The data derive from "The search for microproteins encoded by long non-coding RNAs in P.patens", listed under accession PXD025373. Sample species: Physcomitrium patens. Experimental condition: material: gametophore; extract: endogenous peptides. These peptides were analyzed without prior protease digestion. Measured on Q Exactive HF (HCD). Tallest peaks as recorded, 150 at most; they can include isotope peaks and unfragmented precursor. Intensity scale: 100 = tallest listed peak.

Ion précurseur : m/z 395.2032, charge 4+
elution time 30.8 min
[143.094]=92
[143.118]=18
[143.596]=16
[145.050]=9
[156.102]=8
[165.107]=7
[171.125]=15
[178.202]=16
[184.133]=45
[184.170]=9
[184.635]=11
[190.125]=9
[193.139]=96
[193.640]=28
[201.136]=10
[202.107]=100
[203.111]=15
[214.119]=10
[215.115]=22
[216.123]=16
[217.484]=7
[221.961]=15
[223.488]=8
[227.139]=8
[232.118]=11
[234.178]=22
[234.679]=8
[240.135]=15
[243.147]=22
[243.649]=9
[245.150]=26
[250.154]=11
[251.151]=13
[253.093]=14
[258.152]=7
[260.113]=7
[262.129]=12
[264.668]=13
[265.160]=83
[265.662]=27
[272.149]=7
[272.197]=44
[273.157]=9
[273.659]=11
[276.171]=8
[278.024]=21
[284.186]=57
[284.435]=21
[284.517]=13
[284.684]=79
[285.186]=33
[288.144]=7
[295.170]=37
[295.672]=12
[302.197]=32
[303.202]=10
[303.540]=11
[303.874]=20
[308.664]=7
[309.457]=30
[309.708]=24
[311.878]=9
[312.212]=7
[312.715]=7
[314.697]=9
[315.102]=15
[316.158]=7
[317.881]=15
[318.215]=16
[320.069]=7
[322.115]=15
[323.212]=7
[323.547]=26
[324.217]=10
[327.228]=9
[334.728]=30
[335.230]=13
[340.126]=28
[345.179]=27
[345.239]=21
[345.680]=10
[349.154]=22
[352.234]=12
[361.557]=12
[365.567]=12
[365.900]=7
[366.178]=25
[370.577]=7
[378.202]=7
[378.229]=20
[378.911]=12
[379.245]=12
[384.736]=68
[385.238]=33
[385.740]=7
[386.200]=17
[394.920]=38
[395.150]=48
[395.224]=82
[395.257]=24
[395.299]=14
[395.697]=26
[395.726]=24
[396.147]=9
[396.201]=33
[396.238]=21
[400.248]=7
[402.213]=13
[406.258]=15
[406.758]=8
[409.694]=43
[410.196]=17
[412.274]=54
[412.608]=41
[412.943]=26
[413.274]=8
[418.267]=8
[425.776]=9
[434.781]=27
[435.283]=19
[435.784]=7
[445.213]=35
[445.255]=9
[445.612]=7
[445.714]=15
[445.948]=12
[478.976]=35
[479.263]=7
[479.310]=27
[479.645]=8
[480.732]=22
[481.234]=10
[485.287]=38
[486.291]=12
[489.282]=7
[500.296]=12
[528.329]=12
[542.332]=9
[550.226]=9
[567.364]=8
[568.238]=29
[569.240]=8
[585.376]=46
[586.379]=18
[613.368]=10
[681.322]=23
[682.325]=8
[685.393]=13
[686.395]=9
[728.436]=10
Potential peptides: {"SDHIDLHAAAEKGLT": "90%"}
Molecular formula: C67H108N20O24 | Cleavages seen: 7 of 14 | Precursor neutral mass: 1576.784 Da
Annotated peaks:
- b3-H2O, 322.115
- b3, 340.126
- b7++, 409.694
- b7++ isotope, 410.196
- y4, 418.267
- b8++, 445.213
- b8++ isotope, 445.714
- b9++, 480.732
- b9++ isotope, 481.234
- b5-H2O, 550.226
- b5, 568.238
- b5 isotope, 569.240
- b6, 681.322
- b6 isotope, 682.325